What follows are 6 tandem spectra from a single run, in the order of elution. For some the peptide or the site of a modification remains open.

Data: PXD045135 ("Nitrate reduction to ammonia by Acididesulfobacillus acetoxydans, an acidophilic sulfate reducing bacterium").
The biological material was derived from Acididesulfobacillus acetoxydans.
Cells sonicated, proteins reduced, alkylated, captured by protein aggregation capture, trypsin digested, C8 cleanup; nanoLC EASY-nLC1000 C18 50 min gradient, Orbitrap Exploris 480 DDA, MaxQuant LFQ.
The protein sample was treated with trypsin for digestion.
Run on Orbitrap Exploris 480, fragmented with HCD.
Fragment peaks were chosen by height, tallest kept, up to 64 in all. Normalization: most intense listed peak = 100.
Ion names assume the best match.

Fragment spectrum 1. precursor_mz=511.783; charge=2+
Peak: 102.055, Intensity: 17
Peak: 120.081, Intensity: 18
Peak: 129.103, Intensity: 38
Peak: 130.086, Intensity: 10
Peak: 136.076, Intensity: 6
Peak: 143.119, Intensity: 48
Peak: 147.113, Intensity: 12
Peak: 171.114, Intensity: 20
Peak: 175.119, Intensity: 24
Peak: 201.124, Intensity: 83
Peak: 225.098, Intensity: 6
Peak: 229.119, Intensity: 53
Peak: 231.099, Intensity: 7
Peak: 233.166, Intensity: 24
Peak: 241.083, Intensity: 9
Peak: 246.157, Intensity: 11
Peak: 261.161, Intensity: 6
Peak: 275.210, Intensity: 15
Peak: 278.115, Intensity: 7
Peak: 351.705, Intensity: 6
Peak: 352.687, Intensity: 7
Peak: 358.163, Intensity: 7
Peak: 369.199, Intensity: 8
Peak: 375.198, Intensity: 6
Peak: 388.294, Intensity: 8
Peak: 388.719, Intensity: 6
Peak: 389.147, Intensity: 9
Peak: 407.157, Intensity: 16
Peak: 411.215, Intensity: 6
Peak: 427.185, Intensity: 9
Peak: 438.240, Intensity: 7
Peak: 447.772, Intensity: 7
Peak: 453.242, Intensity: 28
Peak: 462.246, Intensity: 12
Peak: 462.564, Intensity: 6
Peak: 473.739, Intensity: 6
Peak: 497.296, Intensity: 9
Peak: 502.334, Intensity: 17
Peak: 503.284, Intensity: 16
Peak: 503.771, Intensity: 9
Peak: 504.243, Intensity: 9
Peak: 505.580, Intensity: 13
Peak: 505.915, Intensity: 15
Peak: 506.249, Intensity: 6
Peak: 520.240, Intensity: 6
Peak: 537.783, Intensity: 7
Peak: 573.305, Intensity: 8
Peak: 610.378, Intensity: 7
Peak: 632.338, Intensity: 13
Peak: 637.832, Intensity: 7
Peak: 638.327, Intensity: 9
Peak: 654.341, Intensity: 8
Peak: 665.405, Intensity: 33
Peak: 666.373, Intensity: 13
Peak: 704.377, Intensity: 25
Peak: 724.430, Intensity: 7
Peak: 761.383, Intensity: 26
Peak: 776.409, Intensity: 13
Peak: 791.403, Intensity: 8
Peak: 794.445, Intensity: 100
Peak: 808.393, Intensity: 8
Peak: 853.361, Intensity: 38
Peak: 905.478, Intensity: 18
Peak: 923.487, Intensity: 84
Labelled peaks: y6 at 794.45; y7 at 923.49; a2 at 201.12; b2 at 229.12; y1-H2O at 129.10; y5 at 665.41; y7-H2O++ at 453.24; y7-H2O at 905.48; imm E at 102.06; y4 at 502.33; int. EYN at 407.16; y2 at 275.21; y7++ at 462.25; y1 at 147.11; y1-NH3 at 130.09; int. EYN-H2O at 389.15; y3 at 388.29; b3 at 358.16; int. YN at 278.12; y6-H2O++ at 388.72; imm Y at 136.08; int. EYNL at 520.24
Proposed peptide: VEEYNLKK - very high, 99%
Modified residues: none
Share of listed intensity explained: 53%
Backbone bonds with an ion: 7 of 7
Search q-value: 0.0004

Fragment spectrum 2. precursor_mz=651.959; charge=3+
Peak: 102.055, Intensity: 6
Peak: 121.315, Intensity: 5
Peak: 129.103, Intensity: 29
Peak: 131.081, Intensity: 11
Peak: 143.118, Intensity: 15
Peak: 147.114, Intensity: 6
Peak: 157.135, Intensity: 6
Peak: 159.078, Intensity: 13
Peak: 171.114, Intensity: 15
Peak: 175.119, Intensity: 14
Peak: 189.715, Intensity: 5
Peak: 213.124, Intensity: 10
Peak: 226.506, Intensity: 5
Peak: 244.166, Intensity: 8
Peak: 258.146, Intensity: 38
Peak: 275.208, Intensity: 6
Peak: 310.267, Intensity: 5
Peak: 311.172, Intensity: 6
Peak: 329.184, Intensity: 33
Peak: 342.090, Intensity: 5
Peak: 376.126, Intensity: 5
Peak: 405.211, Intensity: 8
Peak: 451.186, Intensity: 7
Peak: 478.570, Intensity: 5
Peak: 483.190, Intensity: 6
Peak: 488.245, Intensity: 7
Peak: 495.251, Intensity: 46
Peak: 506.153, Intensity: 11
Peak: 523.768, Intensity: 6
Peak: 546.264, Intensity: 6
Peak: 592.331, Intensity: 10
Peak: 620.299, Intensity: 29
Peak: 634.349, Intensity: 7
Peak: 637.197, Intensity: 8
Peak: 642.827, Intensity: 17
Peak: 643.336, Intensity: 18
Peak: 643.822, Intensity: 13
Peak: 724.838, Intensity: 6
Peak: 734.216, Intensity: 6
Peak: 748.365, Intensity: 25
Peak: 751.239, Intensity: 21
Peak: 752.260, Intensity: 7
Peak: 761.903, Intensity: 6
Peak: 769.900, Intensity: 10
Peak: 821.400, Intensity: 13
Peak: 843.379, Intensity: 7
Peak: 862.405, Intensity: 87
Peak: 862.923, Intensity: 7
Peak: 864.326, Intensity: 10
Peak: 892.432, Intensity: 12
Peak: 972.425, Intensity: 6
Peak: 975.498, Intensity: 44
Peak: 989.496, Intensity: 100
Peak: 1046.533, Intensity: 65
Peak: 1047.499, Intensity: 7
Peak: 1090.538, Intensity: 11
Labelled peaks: y9 at 989.50; y9++ at 495.25; int. NLT at 329.18; y1-H2O at 129.10; b6 at 751.24; y7 at 821.40; y8 at 892.43; b4 at 506.15; y10 at 1090.54; b7 at 864.33; y5 at 592.33; b5 at 637.20; y1 at 147.11; y2 at 275.21; int. NLT-H2O at 311.17; b6-NH3 at 734.22; imm E at 102.06
Proposed peptide: M(ox)DNEMNLTPANDTSEKK - high, 90%; alternatively MDNEM(ox)NLTPANDTSEKK - very low, 10%
Modified residues: oxidation on M1
Share of listed intensity explained: 37%
Backbone bonds with an ion: 10 of 16
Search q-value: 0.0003

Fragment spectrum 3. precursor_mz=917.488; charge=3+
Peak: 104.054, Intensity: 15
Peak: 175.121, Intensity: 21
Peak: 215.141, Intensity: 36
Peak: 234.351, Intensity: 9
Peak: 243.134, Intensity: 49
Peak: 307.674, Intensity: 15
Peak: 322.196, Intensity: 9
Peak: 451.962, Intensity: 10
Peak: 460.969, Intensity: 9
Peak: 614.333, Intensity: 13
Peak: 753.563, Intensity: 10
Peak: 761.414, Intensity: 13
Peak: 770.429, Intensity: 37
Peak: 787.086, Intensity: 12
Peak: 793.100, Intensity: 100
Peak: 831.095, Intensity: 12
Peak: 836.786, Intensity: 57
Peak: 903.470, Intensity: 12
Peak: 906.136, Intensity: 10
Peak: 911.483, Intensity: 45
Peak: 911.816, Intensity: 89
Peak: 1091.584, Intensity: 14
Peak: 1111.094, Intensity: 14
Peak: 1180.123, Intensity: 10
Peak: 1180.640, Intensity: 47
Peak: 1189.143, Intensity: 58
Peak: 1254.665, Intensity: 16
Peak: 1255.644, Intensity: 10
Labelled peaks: y22+++ at 793.10; parent-NH3+++ at 911.82; y22++ at 1189.14; b2 at 243.13; y22-NH3++ at 1180.64; parent-H2O+++ at 911.48; y14++ at 770.43; a2 at 215.14; y1 at 175.12; y23++ at 1254.67; y5++ at 307.67; imm M at 104.05
Proposed peptide: EIMPVEVVQADGTRAPVKTDEGPRR - low, 60%

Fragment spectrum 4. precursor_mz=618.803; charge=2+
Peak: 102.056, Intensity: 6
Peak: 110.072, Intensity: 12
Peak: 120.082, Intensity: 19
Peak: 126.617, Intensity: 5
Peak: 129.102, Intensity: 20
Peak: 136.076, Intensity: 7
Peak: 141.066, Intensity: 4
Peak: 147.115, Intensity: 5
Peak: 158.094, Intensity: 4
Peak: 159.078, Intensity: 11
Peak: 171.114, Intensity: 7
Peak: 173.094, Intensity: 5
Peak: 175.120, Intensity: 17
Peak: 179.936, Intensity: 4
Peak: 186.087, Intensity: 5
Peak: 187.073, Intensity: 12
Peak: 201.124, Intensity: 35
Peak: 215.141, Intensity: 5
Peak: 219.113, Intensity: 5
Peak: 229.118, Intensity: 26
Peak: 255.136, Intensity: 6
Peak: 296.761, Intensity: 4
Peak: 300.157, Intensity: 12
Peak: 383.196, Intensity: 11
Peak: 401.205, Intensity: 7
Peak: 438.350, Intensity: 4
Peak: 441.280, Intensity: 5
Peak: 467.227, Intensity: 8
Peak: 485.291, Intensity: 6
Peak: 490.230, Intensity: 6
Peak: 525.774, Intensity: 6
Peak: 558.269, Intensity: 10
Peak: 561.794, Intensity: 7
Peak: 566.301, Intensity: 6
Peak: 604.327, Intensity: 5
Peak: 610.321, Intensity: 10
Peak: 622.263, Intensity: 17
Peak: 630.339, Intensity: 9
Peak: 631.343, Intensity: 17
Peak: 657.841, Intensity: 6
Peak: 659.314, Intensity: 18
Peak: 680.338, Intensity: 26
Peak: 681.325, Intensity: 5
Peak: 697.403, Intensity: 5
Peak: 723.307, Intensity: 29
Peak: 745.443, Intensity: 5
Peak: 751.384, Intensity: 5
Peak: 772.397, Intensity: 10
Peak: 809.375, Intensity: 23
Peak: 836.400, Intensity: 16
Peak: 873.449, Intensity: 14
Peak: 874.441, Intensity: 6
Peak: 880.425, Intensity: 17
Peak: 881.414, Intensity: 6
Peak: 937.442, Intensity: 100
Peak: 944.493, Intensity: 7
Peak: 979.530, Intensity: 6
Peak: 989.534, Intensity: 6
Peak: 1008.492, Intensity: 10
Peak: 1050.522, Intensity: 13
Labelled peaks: y8 at 937.44; a2 at 201.12; y6 at 723.31; b2 at 229.12; y6-CH4SO at 659.31; y5 at 622.26; y1 at 175.12; y7 at 836.40; y8-CH4SO at 873.45; b3 at 300.16; b4-H2O at 383.20; int. TG at 159.08; y7-CH4SO at 772.40; y5-CH4SO at 558.27; y9 at 1008.49; b4 at 401.21; imm E at 102.06; int. AT at 173.09; int. TL at 215.14; int. TG-H2O at 141.07; y1-NH3 at 158.09
Proposed peptide: DLATLTGM(ox)ENR - very high, 99%
Modified residues: oxidation on M8
Share of listed intensity explained: 52%
Backbone bonds with an ion: 6 of 10
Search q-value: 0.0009

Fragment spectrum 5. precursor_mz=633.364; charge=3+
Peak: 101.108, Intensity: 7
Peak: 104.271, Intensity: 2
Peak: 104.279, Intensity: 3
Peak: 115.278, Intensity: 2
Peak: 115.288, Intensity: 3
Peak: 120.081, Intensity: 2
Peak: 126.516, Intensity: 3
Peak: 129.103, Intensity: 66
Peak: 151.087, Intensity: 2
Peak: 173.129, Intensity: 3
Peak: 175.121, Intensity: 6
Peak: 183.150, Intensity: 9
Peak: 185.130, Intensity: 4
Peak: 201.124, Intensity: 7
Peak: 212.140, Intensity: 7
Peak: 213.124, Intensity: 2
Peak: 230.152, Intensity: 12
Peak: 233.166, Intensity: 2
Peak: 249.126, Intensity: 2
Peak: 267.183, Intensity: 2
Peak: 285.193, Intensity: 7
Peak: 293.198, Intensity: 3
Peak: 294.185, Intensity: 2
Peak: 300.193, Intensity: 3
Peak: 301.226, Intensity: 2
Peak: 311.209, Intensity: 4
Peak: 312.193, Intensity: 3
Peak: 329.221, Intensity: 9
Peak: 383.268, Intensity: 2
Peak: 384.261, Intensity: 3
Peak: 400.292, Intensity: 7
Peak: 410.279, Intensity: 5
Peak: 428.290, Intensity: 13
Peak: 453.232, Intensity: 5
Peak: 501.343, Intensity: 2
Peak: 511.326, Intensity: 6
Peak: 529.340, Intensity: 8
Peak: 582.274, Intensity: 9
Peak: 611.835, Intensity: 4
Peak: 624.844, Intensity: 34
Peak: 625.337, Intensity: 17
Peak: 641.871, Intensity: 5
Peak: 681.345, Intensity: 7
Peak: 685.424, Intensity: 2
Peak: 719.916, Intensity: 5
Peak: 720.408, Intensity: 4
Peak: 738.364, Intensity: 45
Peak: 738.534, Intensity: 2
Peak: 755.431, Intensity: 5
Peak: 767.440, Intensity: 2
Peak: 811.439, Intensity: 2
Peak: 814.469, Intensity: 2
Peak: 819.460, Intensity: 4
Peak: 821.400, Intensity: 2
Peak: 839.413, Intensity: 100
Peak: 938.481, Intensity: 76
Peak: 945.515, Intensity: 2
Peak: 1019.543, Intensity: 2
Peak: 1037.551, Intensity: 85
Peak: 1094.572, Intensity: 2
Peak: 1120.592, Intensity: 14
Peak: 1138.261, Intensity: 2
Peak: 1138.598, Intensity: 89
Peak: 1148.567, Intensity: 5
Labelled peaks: imm K at 101.11; y1 at 175.12; y14++ at 755.43; y11++ at 641.87; y13++ at 719.92; y15++ at 819.46; imm F at 120.08; a2 at 233.17
Proposed peptide: LFQAGVPKVEIERAANR - high, 90%
Modified residues: none
Share of listed intensity explained: 5%
Backbone bonds with an ion: 5 of 16
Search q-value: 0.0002
Further peaks fit a co-eluting peptide: KTVVTGVEMFR (2+), giving b2 at 230.15; b3 at 329.22; b4 at 428.29; y3 at 453.23; b5 at 529.34; y4 at 582.27; y5 at 681.35; y6 at 738.36; b8 at 814.47; y7 at 839.41; y8 at 938.48; b9 at 945.52; y9 at 1037.55; y10 at 1138.60

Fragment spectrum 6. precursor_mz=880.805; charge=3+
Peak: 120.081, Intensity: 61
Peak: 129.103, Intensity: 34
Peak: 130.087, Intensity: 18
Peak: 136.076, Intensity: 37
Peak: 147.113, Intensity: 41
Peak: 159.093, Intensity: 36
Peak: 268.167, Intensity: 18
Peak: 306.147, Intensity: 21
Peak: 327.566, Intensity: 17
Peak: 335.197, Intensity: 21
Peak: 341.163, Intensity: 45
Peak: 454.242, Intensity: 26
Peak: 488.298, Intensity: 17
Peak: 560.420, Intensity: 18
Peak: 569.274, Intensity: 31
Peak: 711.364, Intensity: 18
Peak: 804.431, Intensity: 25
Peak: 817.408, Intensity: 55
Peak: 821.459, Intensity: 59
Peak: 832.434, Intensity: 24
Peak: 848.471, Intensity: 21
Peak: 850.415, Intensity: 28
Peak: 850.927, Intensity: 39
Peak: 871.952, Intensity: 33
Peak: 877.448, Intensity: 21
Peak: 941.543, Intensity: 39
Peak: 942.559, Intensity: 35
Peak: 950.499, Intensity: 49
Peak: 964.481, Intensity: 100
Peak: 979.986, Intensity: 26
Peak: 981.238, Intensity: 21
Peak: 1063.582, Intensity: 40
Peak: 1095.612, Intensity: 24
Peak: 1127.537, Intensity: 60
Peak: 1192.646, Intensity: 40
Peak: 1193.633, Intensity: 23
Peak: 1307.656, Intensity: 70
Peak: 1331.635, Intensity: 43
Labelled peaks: y8 at 964.48; imm F at 120.08; y9 at 1127.54; y7 at 817.41; y11 at 1331.64; y1 at 147.11; b9 at 941.54; imm Y at 136.08; y1-H2O at 129.10; y15++ at 850.42; b11 at 1095.61; int. TGF at 306.15; y1-NH3 at 130.09; int. PGL at 268.17
Proposed peptide: MKIVDVLAAPGLTGFYFDDQQAIK - high, 90%
Modified residues: none
Share of listed intensity explained: 44%
Backbone bonds with an ion: 7 of 23
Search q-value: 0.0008